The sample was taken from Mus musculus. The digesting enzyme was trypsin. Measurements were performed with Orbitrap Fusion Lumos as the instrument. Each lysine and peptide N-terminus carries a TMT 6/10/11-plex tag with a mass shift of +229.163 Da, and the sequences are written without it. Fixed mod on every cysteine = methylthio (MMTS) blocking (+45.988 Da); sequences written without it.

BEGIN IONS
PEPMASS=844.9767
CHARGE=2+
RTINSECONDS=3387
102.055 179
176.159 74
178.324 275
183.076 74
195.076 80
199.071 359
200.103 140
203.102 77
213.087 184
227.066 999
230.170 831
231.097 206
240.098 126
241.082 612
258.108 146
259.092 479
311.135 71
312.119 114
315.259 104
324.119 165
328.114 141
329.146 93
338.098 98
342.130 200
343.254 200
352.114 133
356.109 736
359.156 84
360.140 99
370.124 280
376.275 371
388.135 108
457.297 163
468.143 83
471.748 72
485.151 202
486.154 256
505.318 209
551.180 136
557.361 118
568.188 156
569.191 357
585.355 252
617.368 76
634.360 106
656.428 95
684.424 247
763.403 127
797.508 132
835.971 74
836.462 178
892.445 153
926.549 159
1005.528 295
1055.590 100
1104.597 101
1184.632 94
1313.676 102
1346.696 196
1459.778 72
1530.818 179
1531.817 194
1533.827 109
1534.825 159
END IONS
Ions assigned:
376.275: y1 +K
505.318: y2 +Q(+0.98)
634.360: y3 +E
763.403: y4 +E
892.445: y5 +E
1005.528: y6 +L
1104.597: y7 +V
1346.696: y9 +NQ
343.254: b1 +L
457.297: b2 +N
585.355: b3 +Q
684.424: b4 +V
797.508: b5 +L
926.549: b6 +E
1055.590: b7 +E
1184.632: b8 +E
1313.676: b9 +Q(+0.98)
315.259: a1
557.361: a3
656.428: a4
835.971: p-H2O 2+
836.462: p-NH3 2+
370.124: int. EEE-H2O
388.135: int. EEE
102.055: immonium E
230.170: whole tag
What it could be: {"LNQVLEEEQ(+0.98)K": "99%"}
Modifications: deamidation on Q9; Precursor mass error: -0.6 ppm; Explained intensity: 39%; Cleavages seen: 9 of 9; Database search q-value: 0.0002; Source protein: Ubiquinone biosynthesis protein COQ9, mitochondrial (Coq9, Q8K1Z0)